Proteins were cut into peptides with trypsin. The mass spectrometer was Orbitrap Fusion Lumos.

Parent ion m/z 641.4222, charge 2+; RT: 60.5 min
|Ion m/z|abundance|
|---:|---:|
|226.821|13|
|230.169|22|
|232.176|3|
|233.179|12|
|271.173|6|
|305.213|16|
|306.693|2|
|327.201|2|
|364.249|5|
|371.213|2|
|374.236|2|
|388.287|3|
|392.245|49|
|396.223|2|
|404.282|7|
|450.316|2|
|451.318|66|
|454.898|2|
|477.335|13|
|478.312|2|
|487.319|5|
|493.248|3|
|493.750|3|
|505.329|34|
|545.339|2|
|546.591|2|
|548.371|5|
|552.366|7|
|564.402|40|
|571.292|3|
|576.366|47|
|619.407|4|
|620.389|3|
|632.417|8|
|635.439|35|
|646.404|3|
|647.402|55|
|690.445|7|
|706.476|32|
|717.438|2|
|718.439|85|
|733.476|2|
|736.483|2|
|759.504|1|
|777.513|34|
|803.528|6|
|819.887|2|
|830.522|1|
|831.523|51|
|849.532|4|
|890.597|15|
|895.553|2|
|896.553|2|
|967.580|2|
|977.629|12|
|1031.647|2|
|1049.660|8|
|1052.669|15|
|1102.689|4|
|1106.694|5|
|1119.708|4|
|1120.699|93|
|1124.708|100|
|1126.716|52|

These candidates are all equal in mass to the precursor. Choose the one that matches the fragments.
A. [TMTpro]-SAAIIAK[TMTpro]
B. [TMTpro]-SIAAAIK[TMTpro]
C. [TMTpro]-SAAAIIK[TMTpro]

The peptide is [TMTpro]-SIAAAIK[TMTpro] (B).

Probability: 99%
Explained peaks:
mz,ion
451.32,y1
564.40,y2
635.44,y3
706.48,y4
777.51,y5
890.60,y6
392.25,b1
505.33,b2
576.37,b3
647.40,b4
718.44,b5
831.52,b6
487.32,b2-18
364.25,a1
477.34,a2
548.37,a3
619.41,a4
690.45,a5
803.53,a6
632.42,precursor-18^2
327.20,int. IAAA
305.21,whole tag